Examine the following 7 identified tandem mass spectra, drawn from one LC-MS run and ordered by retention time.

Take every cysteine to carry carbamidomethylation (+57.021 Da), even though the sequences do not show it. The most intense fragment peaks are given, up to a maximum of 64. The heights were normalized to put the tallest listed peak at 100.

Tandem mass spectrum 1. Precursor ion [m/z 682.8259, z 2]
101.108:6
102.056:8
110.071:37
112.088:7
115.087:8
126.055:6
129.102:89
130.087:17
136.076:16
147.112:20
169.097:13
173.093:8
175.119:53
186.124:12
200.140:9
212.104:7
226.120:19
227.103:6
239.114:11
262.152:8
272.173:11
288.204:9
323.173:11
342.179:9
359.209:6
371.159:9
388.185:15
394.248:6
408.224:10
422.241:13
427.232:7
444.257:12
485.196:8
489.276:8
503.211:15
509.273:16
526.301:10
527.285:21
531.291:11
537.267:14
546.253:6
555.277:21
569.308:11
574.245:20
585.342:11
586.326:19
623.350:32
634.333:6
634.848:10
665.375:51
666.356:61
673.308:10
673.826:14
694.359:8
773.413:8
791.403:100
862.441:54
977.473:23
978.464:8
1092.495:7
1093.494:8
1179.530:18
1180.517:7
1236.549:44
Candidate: KGSDDAPYSPTAR, confident
PTMs: none
Error: +0.3 ppm
Protein: Lysine-specific demethylase PHF2 (PHF2, O75151)
Fragment annotation:
175.119: y1+
444.257: y4+
531.291: y5+
694.359: y6+
791.403: y7+
862.441: y8+
977.473: y9+
1092.495: y10+
1179.530: y11+
1236.549: y12+
186.124: b2+
388.185: b4+
503.211: b5+
574.245: b6+
427.232: y4-NH3+
169.097: b2-NH3+
371.159: b4-NH3+
485.196: b5-H2O+
101.108: a1+
546.253: a6+
673.826: precursor-H2O++
173.093: TA internal
112.088: immonium R-NH3
136.076: immonium Y
1093.494: y10+ 13C

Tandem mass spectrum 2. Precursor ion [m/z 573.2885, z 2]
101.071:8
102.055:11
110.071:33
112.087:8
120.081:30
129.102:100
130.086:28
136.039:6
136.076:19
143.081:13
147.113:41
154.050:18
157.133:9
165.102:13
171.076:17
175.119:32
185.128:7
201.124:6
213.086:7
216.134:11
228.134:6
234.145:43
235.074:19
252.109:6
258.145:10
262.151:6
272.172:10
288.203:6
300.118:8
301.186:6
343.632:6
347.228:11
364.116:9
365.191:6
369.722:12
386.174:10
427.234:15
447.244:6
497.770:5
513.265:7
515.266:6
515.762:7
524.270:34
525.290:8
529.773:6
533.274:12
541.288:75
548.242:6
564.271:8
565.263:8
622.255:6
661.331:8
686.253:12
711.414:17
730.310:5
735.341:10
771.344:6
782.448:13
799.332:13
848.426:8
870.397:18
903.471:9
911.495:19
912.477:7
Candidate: SM(ox)EAHNILSK, probable
PTMs: oxidation on M2
Error: +6.8 ppm
Protein: RNA polymerase II subunit A C-terminal domain phosphatase SSU72 (SSU72, Q9NP77)
Fragment annotation:
147.113: y1+
234.145: y2+
347.228: y3+
711.414: y6+
782.448: y7+
911.495: y8+
529.773: y9++
235.074: b2+
364.116: b3+
686.253: b6+
343.632: b6++
799.332: b7+
129.102: y1-H2O+
130.086: y1-NH3+
216.134: y2-H2O+
447.244: y8-H2O++
497.770: y9-CH4SO++
171.076: b2-CH4SO+
300.118: b3-CH4SO+
622.255: b6-CH4SO+
735.341: b7-CH4SO+
848.426: b8-CH4SO+
771.344: a7+
541.288: precursor-CH4SO++
564.271: precursor-H2O++
365.191: HNI internal
102.055: immonium E
110.071: immonium H

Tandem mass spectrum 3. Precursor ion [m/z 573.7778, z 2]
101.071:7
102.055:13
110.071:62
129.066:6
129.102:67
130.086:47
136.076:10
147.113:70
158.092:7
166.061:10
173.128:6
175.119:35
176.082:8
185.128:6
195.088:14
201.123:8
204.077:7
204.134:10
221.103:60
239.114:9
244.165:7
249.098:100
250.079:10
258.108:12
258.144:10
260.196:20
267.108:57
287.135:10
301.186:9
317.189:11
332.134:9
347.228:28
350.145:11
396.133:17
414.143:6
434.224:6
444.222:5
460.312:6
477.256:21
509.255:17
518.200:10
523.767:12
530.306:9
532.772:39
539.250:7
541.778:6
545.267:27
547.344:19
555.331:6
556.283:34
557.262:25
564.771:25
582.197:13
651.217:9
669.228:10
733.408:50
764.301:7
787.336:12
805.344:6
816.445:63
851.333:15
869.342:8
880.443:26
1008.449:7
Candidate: EHM(ox)GESLSLK, confident
PTMs: oxidation on M3
Error: +2.1 ppm
Protein: Brefeldin A-inhibited guanine nucleotide-exchange protein 3 (ARFGEF3, Q5TH69)
Fragment annotation:
147.113: y1+
260.196: y2+
347.228: y3+
460.312: y4+
547.344: y5+
733.408: y7+
880.443: y8+
509.255: y9++
267.108: b2+
414.143: b3+
129.102: y1-H2O+
130.086: y1-NH3+
816.445: y8-CH4SO+
477.256: y9-CH4SO++
249.098: b2-H2O+
350.145: b3-CH4SO+
396.133: b3-H2O+
582.197: b5-H2O+
669.228: b6-H2O+
869.342: b8-H2O+
102.055: a1+
239.114: a2+
541.778: precursor-CH4SO++
564.771: precursor-H2O++
173.128: SL-CO internal
201.123: SL internal
110.071: immonium H

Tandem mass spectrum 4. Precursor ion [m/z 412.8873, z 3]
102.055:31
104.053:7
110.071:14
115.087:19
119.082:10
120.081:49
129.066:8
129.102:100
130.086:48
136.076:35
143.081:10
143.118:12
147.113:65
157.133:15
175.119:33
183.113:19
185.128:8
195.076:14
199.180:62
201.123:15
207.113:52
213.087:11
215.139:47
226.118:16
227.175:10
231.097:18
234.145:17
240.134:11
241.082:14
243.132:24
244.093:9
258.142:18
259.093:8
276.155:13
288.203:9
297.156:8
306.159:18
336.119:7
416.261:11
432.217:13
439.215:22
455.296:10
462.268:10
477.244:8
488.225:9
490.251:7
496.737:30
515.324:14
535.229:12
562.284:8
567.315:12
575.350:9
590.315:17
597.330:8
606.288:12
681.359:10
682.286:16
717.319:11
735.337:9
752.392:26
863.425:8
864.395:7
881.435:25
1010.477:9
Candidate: LLEEANKYEK, confident
PTMs: none
Error: +0.2 ppm
Protein: Thyroid receptor-interacting protein 11 (TRIP11, Q15643)
Fragment annotation:
147.113: y1+
276.155: y2+
439.215: y3+
567.315: y4+
681.359: y5+
752.392: y6+
881.435: y7+
1010.477: y8+
562.284: y9++
227.175: b2+
129.102: y1-H2O+
130.086: y1-NH3+
258.142: y2-H2O+
863.425: y7-H2O+
432.217: y7-H2O++
496.737: y8-H2O++
199.180: a2+
477.244: ANKY internal
102.055: immonium E
136.076: immonium Y

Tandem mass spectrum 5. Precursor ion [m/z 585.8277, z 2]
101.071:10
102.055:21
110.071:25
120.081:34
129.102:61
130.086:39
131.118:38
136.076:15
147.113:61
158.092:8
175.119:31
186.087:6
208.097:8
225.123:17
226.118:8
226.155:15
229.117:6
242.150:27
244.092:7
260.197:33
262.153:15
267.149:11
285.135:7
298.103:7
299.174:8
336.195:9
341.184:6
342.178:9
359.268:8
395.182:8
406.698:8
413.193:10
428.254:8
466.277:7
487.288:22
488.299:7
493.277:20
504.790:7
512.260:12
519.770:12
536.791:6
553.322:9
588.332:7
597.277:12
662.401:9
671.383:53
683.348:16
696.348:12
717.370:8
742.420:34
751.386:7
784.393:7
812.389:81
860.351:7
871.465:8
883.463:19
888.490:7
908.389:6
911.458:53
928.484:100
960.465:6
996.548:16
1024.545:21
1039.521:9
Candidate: RSPQDVEVLK, probable
PTMs: none
Error: +0.4 ppm
Protein: A-kinase anchor protein 9 (AKAP9, Q99996)
Fragment annotation:
147.113: y1+
260.197: y2+
359.268: y3+
683.348: b6+
342.178: b6++
812.389: b7+
406.698: b7++
911.458: b8+
1024.545: b9+
129.102: y1-H2O+
130.086: y1-NH3+
784.393: a7+
883.463: a8+
996.548: a9+
101.071: immonium Q
102.055: immonium E

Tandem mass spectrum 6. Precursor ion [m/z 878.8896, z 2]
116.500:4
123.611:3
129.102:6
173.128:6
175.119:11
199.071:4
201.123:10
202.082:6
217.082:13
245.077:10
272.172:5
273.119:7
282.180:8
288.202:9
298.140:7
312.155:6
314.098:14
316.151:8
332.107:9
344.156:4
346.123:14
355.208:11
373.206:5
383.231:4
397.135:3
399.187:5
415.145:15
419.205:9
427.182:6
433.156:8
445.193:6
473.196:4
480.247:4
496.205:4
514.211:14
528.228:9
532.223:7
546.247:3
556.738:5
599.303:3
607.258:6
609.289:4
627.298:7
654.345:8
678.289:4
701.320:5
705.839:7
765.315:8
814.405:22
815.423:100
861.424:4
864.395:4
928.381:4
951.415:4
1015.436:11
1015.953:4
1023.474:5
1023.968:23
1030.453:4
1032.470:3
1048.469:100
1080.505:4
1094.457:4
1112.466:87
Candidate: VTDESIPSYSGSDM(ox)PR, confident
PTMs: oxidation on M14
Error: +1.4 ppm
Protein: A-kinase anchor protein 9 (AKAP9, Q99996)
Fragment annotation:
175.119: y1+
272.172: y2+
419.205: y3+
678.289: y6+
765.315: y7+
928.381: y8+
1112.466: y10+
556.738: y10++
201.123: b2+
316.151: b3+
445.193: b4+
532.223: b5+
355.208: y3-CH4SO+
701.320: y7-CH4SO+
951.415: y9-CH4SO+
1048.469: y10-CH4SO+
1094.457: y10-H2O+
298.140: b3-H2O+
427.182: b4-H2O+
514.211: b5-H2O+
627.298: b6-H2O+
173.128: a2+
314.098: DES-H2O internal
332.107: DES internal
346.123: TDE internal
433.156: TDES internal

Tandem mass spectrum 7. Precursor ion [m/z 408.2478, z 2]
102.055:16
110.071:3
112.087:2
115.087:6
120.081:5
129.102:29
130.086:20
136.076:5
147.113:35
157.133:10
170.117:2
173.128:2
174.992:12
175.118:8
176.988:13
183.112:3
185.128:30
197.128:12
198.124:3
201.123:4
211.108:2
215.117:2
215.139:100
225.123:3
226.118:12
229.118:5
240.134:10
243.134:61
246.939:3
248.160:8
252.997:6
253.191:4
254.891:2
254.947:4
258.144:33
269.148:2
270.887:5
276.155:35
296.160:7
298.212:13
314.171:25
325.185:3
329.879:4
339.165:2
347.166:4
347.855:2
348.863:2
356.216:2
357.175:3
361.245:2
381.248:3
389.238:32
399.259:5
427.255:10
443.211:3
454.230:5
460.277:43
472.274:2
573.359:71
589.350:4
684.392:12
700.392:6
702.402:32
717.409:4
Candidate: LEIALEK, confident
PTMs: none
Error: +1.3 ppm
Protein: Golgin subfamily A member 1 (GOLGA1, Q92805)
Fragment annotation:
147.113: y1+
276.155: y2+
389.238: y3+
460.277: y4+
573.359: y5+
702.402: y6+
243.134: b2+
356.216: b3+
427.255: b4+
129.102: y1-H2O+
130.086: y1-NH3+
258.144: y2-H2O+
684.392: y6-H2O+
225.123: b2-H2O+
215.139: a2+
399.259: a4+
157.133: IA-CO internal
185.128: IA internal
296.160: EIA-H2O internal
298.212: IAL internal
314.171: EIA internal
102.055: immonium E

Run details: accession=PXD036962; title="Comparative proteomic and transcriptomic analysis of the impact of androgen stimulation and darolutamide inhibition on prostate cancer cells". The sample was sourced from Homo sapiens. The digesting enzyme was trypsin. Fragmentation: HCD; instrument: Q Exactive Plus.